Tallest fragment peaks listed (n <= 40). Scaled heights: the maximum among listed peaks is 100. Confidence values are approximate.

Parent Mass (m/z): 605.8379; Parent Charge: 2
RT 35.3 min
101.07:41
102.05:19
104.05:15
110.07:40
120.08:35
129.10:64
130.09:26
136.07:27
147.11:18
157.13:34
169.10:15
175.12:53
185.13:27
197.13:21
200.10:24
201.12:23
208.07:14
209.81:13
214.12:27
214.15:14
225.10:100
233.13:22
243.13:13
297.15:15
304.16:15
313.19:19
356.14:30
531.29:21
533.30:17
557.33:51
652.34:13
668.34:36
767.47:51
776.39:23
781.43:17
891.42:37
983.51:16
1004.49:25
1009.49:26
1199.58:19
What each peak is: y1 +K = 147.11; y5 = 557.33; y7 +PL = 767.47; b2 +VN = 214.12; y1-H2O = 129.10; y1-NH3 = 130.09; b3-H2O = 297.15; E immonium = 102.05
Peptide: VNTEPLPAIEK (confidence 90%)
Modified residues: none
Formula: C54H91N13O18
Monoisotopic mass: 1209.6605 Da
Precursor error: +0.6 ppm
Bonds covered: 4 of 10
Precursor neutral mass: 1209.661 Da
Likely also present: IAQLEEQLDNETKER, 3+, precursor 605.97. Ions: y1 = 175.12; b2 = 185.13; y2 = 304.16; b3 = 313.19; y4 = 533.30; y6 = 776.39; y7 = 891.42; y8 = 1004.49

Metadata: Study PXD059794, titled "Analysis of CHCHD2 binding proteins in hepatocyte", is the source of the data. The biological material was derived from Mus musculus. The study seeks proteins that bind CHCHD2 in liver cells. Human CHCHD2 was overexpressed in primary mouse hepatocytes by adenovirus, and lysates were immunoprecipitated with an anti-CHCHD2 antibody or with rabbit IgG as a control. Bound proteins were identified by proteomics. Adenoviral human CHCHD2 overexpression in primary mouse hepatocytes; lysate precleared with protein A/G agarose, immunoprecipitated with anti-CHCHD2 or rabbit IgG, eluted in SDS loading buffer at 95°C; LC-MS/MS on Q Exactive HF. The sample: material: primary hepatocytes; genotype: overexpression of human CHCHD2 (adenovirus); extract: co-immunoprecipitation eluate. Peptides were generated by digestion with trypsin. Recorded on Q Exactive HF.